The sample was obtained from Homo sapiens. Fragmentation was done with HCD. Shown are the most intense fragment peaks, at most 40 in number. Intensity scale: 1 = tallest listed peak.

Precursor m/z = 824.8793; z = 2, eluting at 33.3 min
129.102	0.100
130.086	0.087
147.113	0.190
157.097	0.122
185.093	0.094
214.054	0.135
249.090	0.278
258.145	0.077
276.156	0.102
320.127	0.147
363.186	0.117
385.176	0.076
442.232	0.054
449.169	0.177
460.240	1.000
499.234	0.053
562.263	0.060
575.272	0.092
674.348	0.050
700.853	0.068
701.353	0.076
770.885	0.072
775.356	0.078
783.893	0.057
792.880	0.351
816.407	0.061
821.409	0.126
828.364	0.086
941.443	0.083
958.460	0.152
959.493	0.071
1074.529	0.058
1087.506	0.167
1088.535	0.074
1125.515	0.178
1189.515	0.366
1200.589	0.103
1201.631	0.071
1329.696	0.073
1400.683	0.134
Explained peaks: 147.113 = y1 +K | 276.156 = y2 +E | 363.186 = y3 +S | 460.240 = y4 +P | 575.272 = y5 +D | 674.348 = y6 +V | 821.409 = y7 +F | 958.460 = y8 +H | 1087.506 = y9 +E | 1200.589 = y10 +I | 1400.683 = y12 +AE | 249.090 = b2 +TM[Oxidation] | 320.127 = b3 +A | 449.169 = b4 +E | 562.263 = b5 +I | 828.364 = b7 +EH | 1189.515 = b10 +FVD | 129.102 = y1-H2O | 130.086 = y1-NH3 | 258.145 = y2-H2O | 442.232 = y4-H2O | 941.443 = y8-NH3 | 185.093 = b2-CH4SO | 1125.515 = b10-CH4SO | 792.880 = precursor-CH4SO 2+
Best match: TM[Oxidation]AEIEHFVDPSEK
How sure: 0.99
Elemental formula: C71H109N17O26S; Calculated monoisotopic mass: 1647.7450 Da; Precursor error: -0.6 ppm; Intensity explained: 79%; Bonds covered: 12 of 13; Protein: Glycine--tRNA ligase (GARS1, P41250); Residues: 347-360; Organism: Homo sapiens; Measured neutral mass: 1647.744 Da; Residues the ladder does not order: T1-M2